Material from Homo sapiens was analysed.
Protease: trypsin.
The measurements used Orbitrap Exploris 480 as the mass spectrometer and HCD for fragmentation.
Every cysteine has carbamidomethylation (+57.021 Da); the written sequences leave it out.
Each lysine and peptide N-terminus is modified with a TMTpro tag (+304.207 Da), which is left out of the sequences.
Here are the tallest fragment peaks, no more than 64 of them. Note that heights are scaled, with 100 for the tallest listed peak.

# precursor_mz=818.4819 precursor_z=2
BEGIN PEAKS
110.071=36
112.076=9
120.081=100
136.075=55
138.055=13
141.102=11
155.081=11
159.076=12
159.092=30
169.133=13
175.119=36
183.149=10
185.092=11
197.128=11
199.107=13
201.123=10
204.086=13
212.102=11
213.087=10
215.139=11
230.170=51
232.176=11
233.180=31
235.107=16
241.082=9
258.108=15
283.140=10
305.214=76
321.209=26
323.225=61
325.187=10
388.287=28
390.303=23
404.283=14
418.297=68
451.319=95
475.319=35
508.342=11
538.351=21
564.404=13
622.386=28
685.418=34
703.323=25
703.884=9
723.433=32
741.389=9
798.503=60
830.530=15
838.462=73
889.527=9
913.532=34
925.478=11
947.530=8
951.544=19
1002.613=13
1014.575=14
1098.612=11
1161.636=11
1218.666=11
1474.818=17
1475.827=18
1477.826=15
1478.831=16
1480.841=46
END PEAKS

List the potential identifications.
1. LGFTDLFSK - confident

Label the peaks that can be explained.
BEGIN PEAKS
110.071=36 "?"
112.076=9 "?"
120.081=100 "Imm-F"
136.075=55 "?"
138.055=13 "?"
141.102=11 "?"
155.081=11 "?"
159.076=12 "?"
159.092=30 "?"
169.133=13 "?"
175.119=36 "?"
183.149=10 "?"
185.092=11 "?"
197.128=11 "?"
199.107=13 "?"
201.123=10 "?"
204.086=13 "?"
212.102=11 "?"
213.087=10 "?"
215.139=11 "?"
230.170=51 "?"
232.176=11 "?"
233.180=31 "?"
235.107=16 "internal FS"
241.082=9 "?"
258.108=15 "?"
283.140=10 "?"
305.214=76 "whole tag"
321.209=26 "?"
323.225=61 "?"
325.187=10 "?"
388.287=28 "?"
390.303=23 "a1+"
404.283=14 "?"
418.297=68 "b1+"
451.319=95 "y1+"
475.319=35 "b2+"
508.342=11 "?"
538.351=21 "y2+"
564.404=13 "?"
622.386=28 "b3+"
685.418=34 "y3+"
703.323=25 "?"
703.884=9 "?"
723.433=32 "b4+"
741.389=9 "?"
798.503=60 "y4+"
830.530=15 "?"
838.462=73 "b5+"
889.527=9 "?"
913.532=34 "y5+"
925.478=11 "?"
947.530=8 "?"
951.544=19 "b6+"
1002.613=13 "?"
1014.575=14 "y6+"
1098.612=11 "b7+"
1161.636=11 "y7+"
1218.666=11 "y8+"
1474.818=17 "?"
1475.827=18 "?"
1477.826=15 "?"
1478.831=16 "?"
1480.841=46 "?"
END PEAKS